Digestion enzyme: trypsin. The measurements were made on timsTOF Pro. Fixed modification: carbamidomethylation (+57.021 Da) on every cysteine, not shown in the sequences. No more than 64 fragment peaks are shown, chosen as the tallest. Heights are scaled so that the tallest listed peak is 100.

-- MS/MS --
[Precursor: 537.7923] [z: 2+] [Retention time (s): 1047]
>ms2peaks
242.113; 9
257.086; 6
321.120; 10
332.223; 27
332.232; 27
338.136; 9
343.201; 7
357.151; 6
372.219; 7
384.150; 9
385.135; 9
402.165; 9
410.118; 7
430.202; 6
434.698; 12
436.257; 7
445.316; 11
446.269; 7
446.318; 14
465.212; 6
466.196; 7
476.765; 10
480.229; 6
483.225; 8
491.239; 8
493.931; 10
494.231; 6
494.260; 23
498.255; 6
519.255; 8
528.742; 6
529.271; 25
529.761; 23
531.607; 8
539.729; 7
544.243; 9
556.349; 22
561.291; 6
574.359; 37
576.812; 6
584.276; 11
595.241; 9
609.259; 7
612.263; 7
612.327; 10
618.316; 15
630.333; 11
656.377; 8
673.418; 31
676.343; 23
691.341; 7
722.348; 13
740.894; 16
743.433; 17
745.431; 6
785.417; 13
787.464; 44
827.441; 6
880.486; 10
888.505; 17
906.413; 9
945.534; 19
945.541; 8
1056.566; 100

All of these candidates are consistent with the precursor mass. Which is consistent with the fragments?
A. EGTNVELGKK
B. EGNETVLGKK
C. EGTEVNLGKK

EGTNVELGKK (A).

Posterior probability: 99%
Matched peaks: 787.46 y7; 574.36 y5; 673.42 y6; 332.23 y3; 529.27 precursor-NH3++; 556.35 y5-H2O; 945.53 y9; 888.51 y8; 445.32 y4; 385.14 b4-NH3; 384.15 b4-H2O; 402.17 b4; 483.23 b5-H2O; 612.26 b6-H2O